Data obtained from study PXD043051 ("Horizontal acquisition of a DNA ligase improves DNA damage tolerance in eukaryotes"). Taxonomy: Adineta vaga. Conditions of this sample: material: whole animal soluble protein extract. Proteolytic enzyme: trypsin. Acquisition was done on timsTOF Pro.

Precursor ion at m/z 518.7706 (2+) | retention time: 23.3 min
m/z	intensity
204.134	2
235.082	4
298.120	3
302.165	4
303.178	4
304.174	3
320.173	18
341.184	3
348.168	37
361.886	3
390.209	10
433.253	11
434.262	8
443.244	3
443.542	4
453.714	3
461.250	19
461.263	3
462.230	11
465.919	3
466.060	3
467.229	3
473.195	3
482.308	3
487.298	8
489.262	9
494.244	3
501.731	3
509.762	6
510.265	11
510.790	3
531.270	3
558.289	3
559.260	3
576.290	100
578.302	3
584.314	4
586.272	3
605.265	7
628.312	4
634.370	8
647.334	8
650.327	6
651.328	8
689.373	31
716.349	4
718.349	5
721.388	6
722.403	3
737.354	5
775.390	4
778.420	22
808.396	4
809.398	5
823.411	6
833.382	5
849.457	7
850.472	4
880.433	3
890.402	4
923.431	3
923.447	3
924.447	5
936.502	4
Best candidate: LD[-18.0106]HLWSQR - good
Chemical formula: C47H69N15O12
Mass error: +1.6 ppm
Explained intensity: 56%
Annotation:
303.178  y2
390.209  y3
576.290  y4
689.373  y5
923.447  y7
462.230  y7 2+
348.168  b3
461.250  b4
647.334  b5
559.260  y4-NH3
809.398  y6-NH3
453.714  y7-NH3 2+
443.244  b4-H2O
716.349  b6-H2O
320.173  a3
433.253  a4
509.762  precursor-H2O 2+
235.082  int D[-18.0106]H